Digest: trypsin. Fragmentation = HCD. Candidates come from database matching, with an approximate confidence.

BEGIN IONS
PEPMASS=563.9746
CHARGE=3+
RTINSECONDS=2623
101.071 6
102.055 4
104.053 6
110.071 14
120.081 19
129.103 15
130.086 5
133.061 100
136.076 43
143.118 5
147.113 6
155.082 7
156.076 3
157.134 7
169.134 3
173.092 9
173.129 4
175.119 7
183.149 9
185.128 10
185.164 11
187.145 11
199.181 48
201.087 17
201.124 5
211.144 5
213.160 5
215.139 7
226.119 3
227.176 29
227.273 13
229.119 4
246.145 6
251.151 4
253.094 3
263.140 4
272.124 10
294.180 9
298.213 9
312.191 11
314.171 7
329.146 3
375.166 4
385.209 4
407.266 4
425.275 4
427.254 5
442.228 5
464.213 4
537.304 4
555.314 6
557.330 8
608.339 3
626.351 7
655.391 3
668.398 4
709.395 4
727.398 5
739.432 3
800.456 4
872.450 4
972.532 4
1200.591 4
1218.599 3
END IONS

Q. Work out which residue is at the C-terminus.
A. N, that is, asparagine.

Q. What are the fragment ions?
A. Imm-E (102.055) | y1+ (133.061) | Imm-Y (136.076) | int TA-H2O (155.082) | int LA-CO (157.134) | int TA (173.092) | int PL-CO (183.149) | int LA (185.128) | int LT-CO (187.145) | a2+ (199.181) | int AE (201.087) | int PL (211.144) | int LT (215.139) | b2+ (227.176) | y2-NH3+ (229.119) | y2+ (246.145) | int AEA (272.124) | int PLT-H2O (294.180) | b3+ (298.213) | int PLT (312.191) | int LAE (314.171) | int AEAG (329.146) | int LAEA (385.209) | int PLTI (425.275) | b4+ (427.254) | b6-H2O+ (537.304) | b6+ (555.314) | y5+ (557.330) | y6-NH3+ (668.398) | y7+ (800.456) | b9-H2O+ (872.450) | y9+ (972.532)

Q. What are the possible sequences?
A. LLAEAGYTADKPLTIN
Certainty: confident

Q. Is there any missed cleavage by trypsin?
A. Count: 0.

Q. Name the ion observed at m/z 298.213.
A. It is b3+ at m/z 298.213: the first 3 residues (LLA), charge 1+.

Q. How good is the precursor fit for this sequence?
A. m/z (calc) = 563.9734; error = +2.1 ppm.